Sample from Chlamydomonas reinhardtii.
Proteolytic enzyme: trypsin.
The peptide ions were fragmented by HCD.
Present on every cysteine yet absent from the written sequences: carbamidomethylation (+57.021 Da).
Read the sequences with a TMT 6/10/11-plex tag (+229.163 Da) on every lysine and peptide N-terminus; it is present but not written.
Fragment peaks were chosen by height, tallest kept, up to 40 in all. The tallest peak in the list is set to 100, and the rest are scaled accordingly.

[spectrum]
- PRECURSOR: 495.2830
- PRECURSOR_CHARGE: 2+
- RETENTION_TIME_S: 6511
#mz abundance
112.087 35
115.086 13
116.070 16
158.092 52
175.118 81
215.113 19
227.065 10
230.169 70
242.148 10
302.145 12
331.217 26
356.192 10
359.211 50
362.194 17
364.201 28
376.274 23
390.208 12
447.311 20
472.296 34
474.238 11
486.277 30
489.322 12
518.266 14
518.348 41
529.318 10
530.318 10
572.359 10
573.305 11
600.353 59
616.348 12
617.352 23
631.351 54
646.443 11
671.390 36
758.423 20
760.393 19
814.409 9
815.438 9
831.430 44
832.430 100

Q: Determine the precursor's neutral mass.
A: A neutral mass of 988.551 Da follows from (m/z − 1.00728) × 2.

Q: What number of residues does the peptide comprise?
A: Its length is 7 residues.

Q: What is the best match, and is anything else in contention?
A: ELQASGR - 0.99

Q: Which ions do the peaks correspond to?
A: 175.118 y1 +R | 390.208 y4 +ASG | 518.266 y5 +Q | 631.351 y6 +L | 359.211 b1 +E | 472.296 b2 +L | 600.353 b3 +Q | 671.390 b4 +A | 758.423 b5 +S | 815.438 b6 +G | 158.092 y1-NH3 | 215.113 y2-NH3 | 302.145 y3-NH3 | 331.217 a1 | 572.359 a3 | 486.277 parent-H2O++ | 242.148 LQ internal | 112.087 Imm-R-NH3 | 230.169 intact tag